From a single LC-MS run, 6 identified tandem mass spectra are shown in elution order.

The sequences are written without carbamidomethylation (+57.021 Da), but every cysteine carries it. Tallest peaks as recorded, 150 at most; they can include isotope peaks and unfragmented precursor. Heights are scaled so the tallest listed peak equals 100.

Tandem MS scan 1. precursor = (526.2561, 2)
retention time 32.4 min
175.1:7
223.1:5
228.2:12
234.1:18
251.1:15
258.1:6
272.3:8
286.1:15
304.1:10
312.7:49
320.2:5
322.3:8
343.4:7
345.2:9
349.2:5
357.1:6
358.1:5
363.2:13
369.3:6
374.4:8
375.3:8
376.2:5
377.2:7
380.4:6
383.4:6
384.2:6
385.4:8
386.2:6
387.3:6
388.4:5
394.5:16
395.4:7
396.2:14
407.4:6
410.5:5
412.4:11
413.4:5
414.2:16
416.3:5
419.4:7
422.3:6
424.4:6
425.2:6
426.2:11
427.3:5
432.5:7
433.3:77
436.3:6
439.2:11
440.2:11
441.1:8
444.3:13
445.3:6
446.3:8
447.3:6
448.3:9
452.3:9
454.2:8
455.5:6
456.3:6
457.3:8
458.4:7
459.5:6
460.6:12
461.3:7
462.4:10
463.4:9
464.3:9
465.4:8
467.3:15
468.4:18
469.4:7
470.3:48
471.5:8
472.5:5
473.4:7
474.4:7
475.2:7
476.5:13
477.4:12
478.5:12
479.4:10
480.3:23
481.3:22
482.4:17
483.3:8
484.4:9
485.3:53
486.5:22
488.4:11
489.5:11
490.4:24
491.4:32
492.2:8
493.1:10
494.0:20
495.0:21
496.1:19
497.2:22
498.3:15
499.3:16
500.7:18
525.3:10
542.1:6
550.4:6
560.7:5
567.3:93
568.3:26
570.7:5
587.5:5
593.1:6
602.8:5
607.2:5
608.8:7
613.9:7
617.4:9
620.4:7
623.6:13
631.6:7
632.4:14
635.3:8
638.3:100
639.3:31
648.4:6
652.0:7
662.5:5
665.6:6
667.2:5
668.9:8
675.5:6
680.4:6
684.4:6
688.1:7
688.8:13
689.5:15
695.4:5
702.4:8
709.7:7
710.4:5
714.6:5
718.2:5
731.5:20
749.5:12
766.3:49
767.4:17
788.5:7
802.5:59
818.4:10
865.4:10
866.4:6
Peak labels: 234.1 [y2+ +SK] | 363.2 [y3+ +E] | 567.3 [y5+ +GF] | 638.3 [y6+ +A] | 766.3 [y7+ +Q] | 865.4 [y8+ +V] | 433.3 [y8++] | 286.1 [b3+ +ADV] | 414.2 [b4+ +Q] | 485.3 [b5+ +A] | 818.4 [b8+ +GFE] | 345.2 [y3-H2O+] | 620.4 [y6-H2O+] | 396.2 [b4-H2O+] | 467.3 [b5-H2O+] | 486.5 [b5+ M+1] | 568.3 [y5+ M+1] | 639.3 [y6+ M+1] | 767.4 [y7+ M+1] | 866.4 [y8+ M+1]
Proposed peptide: ADVQAGFESK
Confidence in the match: confident, 99%
Calculated mass: 1050.4982 Da
Intensity explained: 31%
Cleavages seen: 6 of 9
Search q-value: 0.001
Protein's organism: Trypanosoma cruzi
Precursor neutral mass: 1050.498 Da
Order not shown by the fragments: A1-D2, G6-F7, S9-K10

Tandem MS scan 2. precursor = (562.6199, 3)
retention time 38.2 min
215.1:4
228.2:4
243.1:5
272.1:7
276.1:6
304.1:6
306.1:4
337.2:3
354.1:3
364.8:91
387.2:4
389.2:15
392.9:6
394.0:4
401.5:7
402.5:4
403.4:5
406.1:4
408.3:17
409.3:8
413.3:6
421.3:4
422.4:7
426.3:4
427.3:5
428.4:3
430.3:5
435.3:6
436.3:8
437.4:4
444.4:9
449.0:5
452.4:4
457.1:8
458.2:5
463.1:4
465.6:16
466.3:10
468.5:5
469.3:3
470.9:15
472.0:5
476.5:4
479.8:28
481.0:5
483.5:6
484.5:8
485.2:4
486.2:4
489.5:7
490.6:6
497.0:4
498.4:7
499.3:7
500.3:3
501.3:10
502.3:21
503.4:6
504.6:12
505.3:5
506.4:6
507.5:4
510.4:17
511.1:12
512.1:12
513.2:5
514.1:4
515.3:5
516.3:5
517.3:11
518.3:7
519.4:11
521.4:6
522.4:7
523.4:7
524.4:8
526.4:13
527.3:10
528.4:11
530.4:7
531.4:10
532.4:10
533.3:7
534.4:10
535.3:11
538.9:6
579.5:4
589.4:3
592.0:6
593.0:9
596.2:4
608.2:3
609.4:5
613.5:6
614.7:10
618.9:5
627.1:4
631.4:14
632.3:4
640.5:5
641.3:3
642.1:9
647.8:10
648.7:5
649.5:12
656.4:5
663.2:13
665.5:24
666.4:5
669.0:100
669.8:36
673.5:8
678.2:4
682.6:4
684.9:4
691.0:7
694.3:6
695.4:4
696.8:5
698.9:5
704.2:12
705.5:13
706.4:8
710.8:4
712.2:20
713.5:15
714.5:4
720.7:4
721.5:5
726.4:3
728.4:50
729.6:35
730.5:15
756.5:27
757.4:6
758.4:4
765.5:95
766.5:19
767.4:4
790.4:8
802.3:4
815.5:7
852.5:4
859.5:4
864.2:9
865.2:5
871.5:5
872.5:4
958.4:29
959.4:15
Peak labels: 276.1 [y2+ +TR] | 389.2 [y3+ +L] | 502.3 [y4+ +L] | 631.4 [y5+ +E] | 728.4 [y6+ +P] | 364.8 [y6++] | 815.5 [y7+ +S] | 408.3 [y7++] | 501.3 [y9++ +DA] | 665.5 [y12++ +GRD] | 765.5 [y14++ +AE] | 228.2 [b3+ +GVA] | 871.5 [b9+] | 958.4 [b10+ +S] | 479.8 [b10++] | 528.4 [b11++ +P] | 593.0 [b12++ +E] | 649.5 [b13++ +L] | 519.4 [b11-H2O++] | 756.5 [b15++ or y14-H2O++] | 503.4 [y4+ M+1] | 632.3 [y5+ M+1] | 872.5 [b9+ M+1] | 959.4 [b10+ M+1]
Proposed peptide: GVAEGRDDASPELLTR
Confidence in the match: confident, 99%
Calculated mass: 1684.8380 Da
Intensity explained: 34%
Cleavages seen: 10 of 15
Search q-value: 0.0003
Protein's organism: Trypanosoma cruzi
Precursor neutral mass: 1684.838 Da
Order not shown by the fragments: G1-V2, G5-D7, D8-A9, T15-R16

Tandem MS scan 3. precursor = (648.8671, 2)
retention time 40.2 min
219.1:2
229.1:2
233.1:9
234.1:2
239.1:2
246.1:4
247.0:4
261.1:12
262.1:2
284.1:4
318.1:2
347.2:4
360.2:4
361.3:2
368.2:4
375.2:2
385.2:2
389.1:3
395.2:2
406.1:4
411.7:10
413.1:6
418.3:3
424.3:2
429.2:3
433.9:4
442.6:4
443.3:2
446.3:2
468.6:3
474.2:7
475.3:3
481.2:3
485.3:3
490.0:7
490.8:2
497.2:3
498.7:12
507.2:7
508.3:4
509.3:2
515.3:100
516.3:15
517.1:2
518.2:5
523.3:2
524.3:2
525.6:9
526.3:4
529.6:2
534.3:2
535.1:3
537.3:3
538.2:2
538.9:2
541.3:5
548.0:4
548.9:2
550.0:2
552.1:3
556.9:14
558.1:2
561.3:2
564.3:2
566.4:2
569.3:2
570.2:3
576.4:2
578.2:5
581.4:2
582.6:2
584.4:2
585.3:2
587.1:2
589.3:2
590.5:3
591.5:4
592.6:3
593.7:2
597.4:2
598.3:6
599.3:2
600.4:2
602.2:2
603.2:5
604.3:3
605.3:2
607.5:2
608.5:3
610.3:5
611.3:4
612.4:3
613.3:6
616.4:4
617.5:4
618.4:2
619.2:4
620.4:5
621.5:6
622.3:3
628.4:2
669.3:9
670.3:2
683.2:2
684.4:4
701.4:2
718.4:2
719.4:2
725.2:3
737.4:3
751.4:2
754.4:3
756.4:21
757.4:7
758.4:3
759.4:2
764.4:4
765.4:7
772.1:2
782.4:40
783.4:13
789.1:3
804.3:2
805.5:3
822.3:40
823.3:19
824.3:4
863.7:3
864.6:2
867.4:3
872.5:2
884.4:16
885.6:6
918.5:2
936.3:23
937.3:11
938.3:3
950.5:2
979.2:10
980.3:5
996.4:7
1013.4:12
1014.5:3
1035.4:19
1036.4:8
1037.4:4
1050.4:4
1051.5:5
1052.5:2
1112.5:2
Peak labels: 246.1 [y2+ +AR] | 347.2 [y3+ +T] | 418.3 [y4+ +A] | 515.3 [y5+ +P] | 756.4 [y7+ +QL] | 884.4 [y8+ +Q] | 1013.4 [y9+ +E] | 556.9 [y10++ +V] | 284.1 [b3+ +ALV] | 541.3 [b5+ +EQ] | 669.3 [b6+ +Q] | 782.4 [b7+ +L] | 950.5 [b9+ +PA] | 1051.5 [b10+ +T] | 229.1 [y2-NH3+] | 497.2 [y5-H2O+] | 610.3 [y6-H2O+] | 867.4 [y8-NH3+] | 395.2 [b4-H2O+] | 524.3 [b5-NH3+] | 764.4 [b7-H2O+] | 765.4 [b7-NH3+] | 516.3 [y5+ M+1] | 670.3 [b6+ M+1] | 757.4 [y7+ M+1] | 783.4 [b7+ M+1] | 885.6 [y8+ M+1] | 1014.5 [y9+ M+1] | 1052.5 [b10+ M+1]
Proposed peptide: ALVEQQLPATAR
Confidence in the match: confident, 99%
Calculated mass: 1295.7197 Da
Intensity explained: 38%
Cleavages seen: 9 of 11
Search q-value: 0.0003
Protein's organism: Trypanosoma cruzi
Precursor neutral mass: 1295.720 Da
Order not shown by the fragments: A1-L2, A11-R12

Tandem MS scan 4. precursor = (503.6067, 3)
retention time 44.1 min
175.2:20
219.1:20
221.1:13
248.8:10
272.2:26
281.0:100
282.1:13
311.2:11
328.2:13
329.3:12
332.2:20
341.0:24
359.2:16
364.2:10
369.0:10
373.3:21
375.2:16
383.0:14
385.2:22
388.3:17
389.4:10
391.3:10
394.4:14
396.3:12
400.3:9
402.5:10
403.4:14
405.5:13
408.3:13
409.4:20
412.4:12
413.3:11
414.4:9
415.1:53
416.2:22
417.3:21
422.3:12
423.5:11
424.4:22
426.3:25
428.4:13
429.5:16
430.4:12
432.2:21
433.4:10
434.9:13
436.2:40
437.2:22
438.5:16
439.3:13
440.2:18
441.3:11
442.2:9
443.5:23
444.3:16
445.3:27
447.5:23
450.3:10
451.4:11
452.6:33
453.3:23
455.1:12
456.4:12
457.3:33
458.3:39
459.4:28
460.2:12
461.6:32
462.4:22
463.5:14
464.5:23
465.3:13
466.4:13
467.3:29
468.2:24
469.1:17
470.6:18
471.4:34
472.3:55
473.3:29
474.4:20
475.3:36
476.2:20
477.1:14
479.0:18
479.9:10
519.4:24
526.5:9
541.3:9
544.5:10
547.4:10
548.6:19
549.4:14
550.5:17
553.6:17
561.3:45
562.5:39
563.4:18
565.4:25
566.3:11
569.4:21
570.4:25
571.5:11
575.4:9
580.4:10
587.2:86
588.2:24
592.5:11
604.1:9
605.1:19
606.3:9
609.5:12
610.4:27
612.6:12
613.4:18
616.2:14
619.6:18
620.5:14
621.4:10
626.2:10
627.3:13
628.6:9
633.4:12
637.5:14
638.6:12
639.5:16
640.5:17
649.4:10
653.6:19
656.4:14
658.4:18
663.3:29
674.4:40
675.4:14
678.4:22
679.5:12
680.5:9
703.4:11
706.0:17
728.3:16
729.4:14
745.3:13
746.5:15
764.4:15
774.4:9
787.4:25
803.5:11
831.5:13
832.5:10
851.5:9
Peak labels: 175.2 [y1+ +R] | 272.2 [y2+ +P] | 385.2 [y3+ +I] | 472.3 [y4+ +S] | 587.2 [y5+ +D] | 658.4 [y6+ +A] | 745.3 [y7+ +S] | 663.3 [b6+] | 764.4 [b7+ +T] | 851.5 [b8+ +S] | 461.6 [b9++ +A] | 588.2 [y5+ M+1]
Proposed peptide: LGHLEITSADSIPR
Confidence in the match: confident, 99%
Calculated mass: 1507.7995 Da
Intensity explained: 13%
Cleavages seen: 8 of 13
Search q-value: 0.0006
Protein's organism: Trypanosoma cruzi
Precursor neutral mass: 1507.798 Da
Order not shown by the fragments: L1-I6

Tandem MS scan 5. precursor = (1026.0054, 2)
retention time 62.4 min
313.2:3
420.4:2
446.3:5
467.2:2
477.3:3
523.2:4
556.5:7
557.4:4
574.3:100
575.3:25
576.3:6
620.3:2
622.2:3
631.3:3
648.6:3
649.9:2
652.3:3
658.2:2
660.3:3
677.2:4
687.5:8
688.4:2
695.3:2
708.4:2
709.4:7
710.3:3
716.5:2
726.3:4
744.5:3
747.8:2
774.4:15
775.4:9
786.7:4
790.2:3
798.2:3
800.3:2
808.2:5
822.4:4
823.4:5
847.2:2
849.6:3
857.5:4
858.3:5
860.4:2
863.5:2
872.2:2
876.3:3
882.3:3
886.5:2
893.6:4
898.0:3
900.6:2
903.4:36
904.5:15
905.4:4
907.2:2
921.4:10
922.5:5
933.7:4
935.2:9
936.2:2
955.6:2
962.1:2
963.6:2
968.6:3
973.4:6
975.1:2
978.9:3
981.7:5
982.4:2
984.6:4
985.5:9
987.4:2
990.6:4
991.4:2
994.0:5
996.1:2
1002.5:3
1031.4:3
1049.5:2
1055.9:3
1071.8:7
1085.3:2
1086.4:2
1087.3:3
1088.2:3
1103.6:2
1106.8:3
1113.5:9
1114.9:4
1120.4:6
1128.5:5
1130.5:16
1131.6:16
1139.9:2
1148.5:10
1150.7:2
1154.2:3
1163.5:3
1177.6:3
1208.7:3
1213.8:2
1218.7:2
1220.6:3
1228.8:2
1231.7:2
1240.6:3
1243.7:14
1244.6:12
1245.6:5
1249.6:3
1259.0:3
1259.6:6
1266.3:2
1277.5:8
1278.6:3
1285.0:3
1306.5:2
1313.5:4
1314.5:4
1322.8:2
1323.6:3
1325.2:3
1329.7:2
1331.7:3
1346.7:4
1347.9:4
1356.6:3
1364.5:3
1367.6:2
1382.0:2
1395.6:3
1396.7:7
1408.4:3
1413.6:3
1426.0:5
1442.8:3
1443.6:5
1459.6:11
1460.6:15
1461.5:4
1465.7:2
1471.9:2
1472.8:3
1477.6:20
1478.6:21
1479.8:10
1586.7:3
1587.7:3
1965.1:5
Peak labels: 477.3 [y5+] | 574.3 [y6+ +P] | 687.5 [y7+ +I] | 774.4 [y8+ +S] | 903.4 [y9+ +E] | 1002.5 [y10+ +V] | 1243.7 [y12+ +LQ] | 1356.6 [y13+ +L] | 1586.7 [y15+ +DD] | 695.3 [b6+] | 808.2 [b7+ +L] | 921.4 [b8+ +L] | 1049.5 [b9+ +Q] | 1148.5 [b10+ +V] | 1277.5 [b11+ +E] | 1477.6 [b13+ +SI] | 886.5 [y9-NH3+] | 984.6 [y10-H2O+] | 985.5 [y10-NH3+] | 1113.5 [y11-NH3+] | 677.2 [b6-H2O+] | 790.2 [b7-H2O+] | 1031.4 [b9-H2O+] | 1131.6 [b10-NH3+] | 1259.6 [b11-H2O+] | 1459.6 [b13-H2O+] | 1460.6 [b13-NH3+] | 1130.5 [y11+ or b10-H2O+] | 575.3 [y6+ M+1] | 688.4 [y7+ M+1] | 775.4 [y8+ M+1] | 904.5 [y9+ M+1] | 922.5 [b8+ M+1] | 1244.6 [y12+ M+1] | 1278.6 [b11+ M+1] | 1461.5 [b13-NH3+ M+1] | 1478.6 [b13+ M+1] | 1587.7 [y15+ M+1]
Proposed peptide: GM(ox)M(ox)LDDLLQVESIPGSVSK
Confidence in the match: confident, 99%
Calculated mass: 2049.9962 Da
Intensity explained: 54%
Cleavages seen: 10 of 18
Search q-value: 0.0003
Precursor neutral mass: 2049.996 Da
Order not shown by the fragments: G1-L4, G15-K19

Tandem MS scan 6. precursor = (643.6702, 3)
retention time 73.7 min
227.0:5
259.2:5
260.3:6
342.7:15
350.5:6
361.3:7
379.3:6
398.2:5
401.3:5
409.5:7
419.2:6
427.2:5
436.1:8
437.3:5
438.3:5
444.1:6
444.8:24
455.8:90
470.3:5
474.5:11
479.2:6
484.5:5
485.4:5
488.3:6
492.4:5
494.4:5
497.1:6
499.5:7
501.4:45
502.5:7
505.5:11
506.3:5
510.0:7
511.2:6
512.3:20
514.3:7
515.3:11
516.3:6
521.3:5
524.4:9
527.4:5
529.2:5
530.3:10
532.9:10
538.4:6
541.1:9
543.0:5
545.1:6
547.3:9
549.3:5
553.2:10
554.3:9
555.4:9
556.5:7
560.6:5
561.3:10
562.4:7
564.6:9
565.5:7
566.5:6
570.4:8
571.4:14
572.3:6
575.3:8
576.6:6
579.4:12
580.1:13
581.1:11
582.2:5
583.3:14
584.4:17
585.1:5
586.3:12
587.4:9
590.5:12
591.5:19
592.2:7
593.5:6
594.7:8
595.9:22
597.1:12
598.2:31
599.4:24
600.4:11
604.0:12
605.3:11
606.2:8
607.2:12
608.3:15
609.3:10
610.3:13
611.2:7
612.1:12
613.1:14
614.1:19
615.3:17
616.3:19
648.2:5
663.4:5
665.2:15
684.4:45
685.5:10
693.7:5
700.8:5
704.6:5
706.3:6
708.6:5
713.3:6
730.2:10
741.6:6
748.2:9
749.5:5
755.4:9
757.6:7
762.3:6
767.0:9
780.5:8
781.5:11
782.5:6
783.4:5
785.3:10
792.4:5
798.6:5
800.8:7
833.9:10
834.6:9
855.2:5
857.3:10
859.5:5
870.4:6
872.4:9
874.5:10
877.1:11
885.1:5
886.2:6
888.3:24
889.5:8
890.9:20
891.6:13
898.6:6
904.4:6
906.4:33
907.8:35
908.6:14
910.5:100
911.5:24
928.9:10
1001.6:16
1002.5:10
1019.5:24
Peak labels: 361.3 [y3+ +GER] | 684.4 [y6+ +PLL] | 910.5 [y8+ +PE] | 455.8 [y8++] | 512.3 [y9++ +L] | 591.5 [y11++ +GT] | 488.3 [b5+] | 748.2 [b7+ +LF] | 906.4 [b9+ +GT] | 1019.5 [b10+ +L] | 501.4 [b10-H2O++] | 685.5 [y6+ M+1] | 911.5 [y8+ M+1]
Proposed peptide: ASVDDLFGTLPEPLLGER
Confidence in the match: confident, 99%
Calculated mass: 1927.9891 Da
Intensity explained: 26%
Cleavages seen: 6 of 17
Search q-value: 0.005
Protein's organism: Trypanosoma cruzi
Precursor neutral mass: 1927.989 Da
Order not shown by the fragments: A1-D5, L6-F7, G8-T9, P11-E12, P13-L15, G16-R18

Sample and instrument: Sample organism: Trypanosoma cruzi Dm28c. Affinity-purified proteins were run into 4–12% NuPAGE gel, silver-stained, excised and digested in-gel with trypsin; peptides were analysed by nano LC-MS/MS on C18 with an Orbitrap (data-dependent CID). Sample conditions: strain: Dm28c; treatment: pull-down bait TcSub2. The enzyme used for digestion was trypsin. Data acquired on LTQ Orbitrap XL ETD. MS2 resolution: low (0.5 m/z tolerance).